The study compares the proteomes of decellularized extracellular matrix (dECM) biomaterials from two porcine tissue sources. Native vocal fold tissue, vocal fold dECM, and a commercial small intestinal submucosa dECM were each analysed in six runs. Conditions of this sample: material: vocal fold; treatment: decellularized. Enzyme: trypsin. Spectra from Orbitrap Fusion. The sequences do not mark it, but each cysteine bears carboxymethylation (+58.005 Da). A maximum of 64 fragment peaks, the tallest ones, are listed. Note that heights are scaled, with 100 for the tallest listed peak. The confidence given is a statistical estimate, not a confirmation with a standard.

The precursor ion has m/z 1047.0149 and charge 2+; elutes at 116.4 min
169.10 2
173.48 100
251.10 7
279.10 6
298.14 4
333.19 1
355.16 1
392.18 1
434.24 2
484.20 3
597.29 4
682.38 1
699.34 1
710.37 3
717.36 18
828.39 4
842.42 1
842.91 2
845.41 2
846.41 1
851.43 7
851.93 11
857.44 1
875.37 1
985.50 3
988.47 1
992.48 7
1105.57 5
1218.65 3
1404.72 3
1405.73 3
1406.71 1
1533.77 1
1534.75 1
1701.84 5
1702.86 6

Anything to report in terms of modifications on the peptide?
No, there is none to report.

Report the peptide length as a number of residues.
18 amino acid residues.

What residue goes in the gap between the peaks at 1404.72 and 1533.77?
Spacing 129.05 -> glutamate (E), residue mass 129.04.

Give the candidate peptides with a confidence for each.
1. DYIPAEGELLFQPGETWK (99%)

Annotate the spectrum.
mz,ion
333.19,y2
434.24,y3
717.36,y6
845.41,y7
992.48,y8
1105.57,y9
1218.65,y10
1404.72,y12
1533.77,y13
1701.84,y15
851.43,y15 2+
279.10,b2
392.18,b3
875.37,b8
988.47,b9
699.34,y6-H2O
828.39,y7-NH3
842.42,y15-H2O 2+
842.91,y15-NH3 2+
251.10,a2
298.14,internal PAE
355.16,internal PAEG
484.20,internal PAEGE
597.29,internal PAEGEL
851.93,y15 2+ isotope
1405.73,y12 isotope
1702.86,y15 isotope

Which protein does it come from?
Integrin beta (ITGB4, A0A8D0UQH9), residues 1039 to 1056; it is shared, with other genes numbering 32.

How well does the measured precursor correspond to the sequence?
The m/z calculates to 1047.0149, so the error is 0.0 ppm.